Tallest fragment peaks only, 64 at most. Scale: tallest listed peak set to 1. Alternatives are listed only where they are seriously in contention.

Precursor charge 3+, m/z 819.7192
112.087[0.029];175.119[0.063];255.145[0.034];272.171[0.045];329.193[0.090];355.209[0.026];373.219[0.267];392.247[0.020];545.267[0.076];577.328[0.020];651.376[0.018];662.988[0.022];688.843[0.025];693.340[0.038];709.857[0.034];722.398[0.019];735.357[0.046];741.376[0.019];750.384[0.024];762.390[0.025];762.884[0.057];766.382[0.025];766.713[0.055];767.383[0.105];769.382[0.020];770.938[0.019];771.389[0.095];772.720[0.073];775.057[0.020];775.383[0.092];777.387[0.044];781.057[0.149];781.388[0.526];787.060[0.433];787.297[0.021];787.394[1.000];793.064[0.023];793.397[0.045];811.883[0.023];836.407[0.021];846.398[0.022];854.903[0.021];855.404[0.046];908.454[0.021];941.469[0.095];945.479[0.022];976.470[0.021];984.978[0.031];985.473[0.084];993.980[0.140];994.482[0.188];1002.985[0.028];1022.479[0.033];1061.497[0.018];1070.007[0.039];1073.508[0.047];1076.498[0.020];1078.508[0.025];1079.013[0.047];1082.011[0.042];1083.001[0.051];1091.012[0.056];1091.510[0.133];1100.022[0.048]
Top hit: (tmtpro)-SGQGS(ph)DRGSGSRPGIEGDTPR, 0.50; or (tmtpro)-SGQGSDRGS(ph)GSRPGIEGDTPR, 0.25; or (tmtpro)-SGQGSDRGSGS(ph)RPGIEGDTPR, 0.25
Protein: Isoform LCRMP-4 of Dihydropyrimidinase-related protein 3 (DPYSL3, Q14195-2); Protein's organism: Homo sapiens; Neutral mass: 2456.136 Da
What each peak is (best match): 112.087 imm R-17 | 175.119 y1 | 255.145 y2-17 | 272.171 y2 | 355.209 y3-18 | 373.219 y3 | 392.247 b1 | 545.267 y5 | 577.328 b3 | 693.340 y14^2+ | 709.857 b12-98^2+ | 762.390 y15-18^2+ | 762.884 y15-17^2+ | 769.382 y7-18 | 771.389 y15^2+ | 787.060 precursor-98^3+ | 787.394 y7 | 941.469 y9 | 993.980 b18-98^2+ | 994.482 b18-98^2+ iso1

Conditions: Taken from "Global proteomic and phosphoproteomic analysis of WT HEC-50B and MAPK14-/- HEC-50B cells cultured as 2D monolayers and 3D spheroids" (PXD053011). Sample species: Homo sapiens. Protein cleavage by trypsin. Instrument and fragmentation method: Orbitrap Exploris 480, HCD.